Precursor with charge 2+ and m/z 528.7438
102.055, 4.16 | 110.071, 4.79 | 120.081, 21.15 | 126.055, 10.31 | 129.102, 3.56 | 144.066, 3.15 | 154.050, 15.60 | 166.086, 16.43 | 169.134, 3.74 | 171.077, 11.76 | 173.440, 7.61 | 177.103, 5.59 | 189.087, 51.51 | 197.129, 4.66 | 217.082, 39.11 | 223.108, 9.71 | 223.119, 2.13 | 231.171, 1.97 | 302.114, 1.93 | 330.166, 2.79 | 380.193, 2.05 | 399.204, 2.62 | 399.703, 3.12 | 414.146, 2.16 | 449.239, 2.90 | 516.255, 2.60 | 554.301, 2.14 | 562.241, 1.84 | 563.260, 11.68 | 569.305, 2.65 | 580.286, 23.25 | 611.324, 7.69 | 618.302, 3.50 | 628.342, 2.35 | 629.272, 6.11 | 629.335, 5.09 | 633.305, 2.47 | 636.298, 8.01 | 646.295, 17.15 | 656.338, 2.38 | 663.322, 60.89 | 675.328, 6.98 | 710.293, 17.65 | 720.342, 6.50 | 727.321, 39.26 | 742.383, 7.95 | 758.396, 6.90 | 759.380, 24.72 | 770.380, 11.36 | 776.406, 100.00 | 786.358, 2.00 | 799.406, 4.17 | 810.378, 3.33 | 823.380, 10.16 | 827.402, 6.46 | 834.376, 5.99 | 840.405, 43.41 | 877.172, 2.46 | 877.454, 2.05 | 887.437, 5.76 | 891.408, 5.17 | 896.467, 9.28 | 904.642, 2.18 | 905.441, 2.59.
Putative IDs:
- SEIM(+15.99)RSNGF (prob. 99%)
Modifications: oxidation on M4 | Formula: C43H69N13O16S | Theoretical neutral mass: 1055.4706 Da | Precursor mass error: +2.3 ppm | Explained intensity: 69% | Bond coverage: 7 of 8 | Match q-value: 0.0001 | Species: Homo sapiens | Measured neutral mass: 1055.473 Da
Fragment ions: imm(E) (102.055), imm(F) (120.081), y1+ (166.086), a2+ (189.087), b2+ (217.082), y2+ (223.108), b3+ (330.166), y5-NH3+ (563.260), b5-CH4SO+ (569.305), y5+ (580.286), b5+ (633.305), b6-CH4SO+ (656.338), y6-CH4SO+ (663.322), y6-NH3+ (710.293), b6+ (720.342), y6+ (727.321), b7-CH4SO+ (770.380), y7-CH4SO+ (776.406), y7-NH3+ (823.380), b8-CH4SO+ (827.402), b7+ (834.376), y7+ (840.405), b8+ (891.408)

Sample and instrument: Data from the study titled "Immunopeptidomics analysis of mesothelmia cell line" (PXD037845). Material from Homo sapiens was analysed. Enzyme field: none; sample not digested. The mass spectrometer used for acquisition was Orbitrap Fusion.